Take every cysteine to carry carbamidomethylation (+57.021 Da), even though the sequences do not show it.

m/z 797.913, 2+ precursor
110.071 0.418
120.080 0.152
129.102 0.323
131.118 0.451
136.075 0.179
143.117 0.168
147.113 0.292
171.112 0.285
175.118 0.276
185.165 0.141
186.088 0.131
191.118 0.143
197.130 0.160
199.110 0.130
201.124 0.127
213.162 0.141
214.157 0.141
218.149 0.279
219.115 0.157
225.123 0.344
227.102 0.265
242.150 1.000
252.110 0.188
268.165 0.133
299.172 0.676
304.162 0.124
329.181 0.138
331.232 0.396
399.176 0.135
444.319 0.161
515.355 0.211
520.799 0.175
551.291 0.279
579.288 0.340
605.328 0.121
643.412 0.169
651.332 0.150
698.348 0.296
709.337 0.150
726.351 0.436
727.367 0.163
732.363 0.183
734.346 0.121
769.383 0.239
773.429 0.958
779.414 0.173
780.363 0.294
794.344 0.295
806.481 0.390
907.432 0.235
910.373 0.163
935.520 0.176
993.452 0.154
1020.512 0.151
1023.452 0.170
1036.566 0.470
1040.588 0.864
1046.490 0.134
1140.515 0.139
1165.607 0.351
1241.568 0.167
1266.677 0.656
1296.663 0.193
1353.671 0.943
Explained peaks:
- b2, 242.150
- y12, 1353.671
- b3, 299.172
- y9, 1036.566
- y3, 331.232
- y7, 806.481
- y10, 1165.607
- b2-NH3, 225.123
- y1-H2O, 129.102
- y1, 147.113
- y2, 218.149
- y5, 515.355
- y11, 1296.663
- y13-H2O^2, 732.363
- immonium Y, 136.075
- y8, 935.520
- y6, 643.412
- y4, 444.319
- a2, 214.157
- y2-NH3, 201.124
Possible sequences:
  LQGMETEYQAILAK (confidence 0.99)
Mods: none; Intensity explained: 39%; Backbone bonds with an ion: 12 of 13; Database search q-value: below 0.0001; Source protein: Tuftelin (TUFT1, P27628); Precursor neutral mass: 1593.811 Da; Stretches of unproven order: L1-Q2

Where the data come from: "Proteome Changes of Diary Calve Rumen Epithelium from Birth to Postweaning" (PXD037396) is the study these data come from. The sample derives from Bos taurus. The sample: strain: Holstein; material: rumen epithelium. The peptides result from digestion with trypsin. Mass spectrometer Q Exactive HF, fragmentation HCD.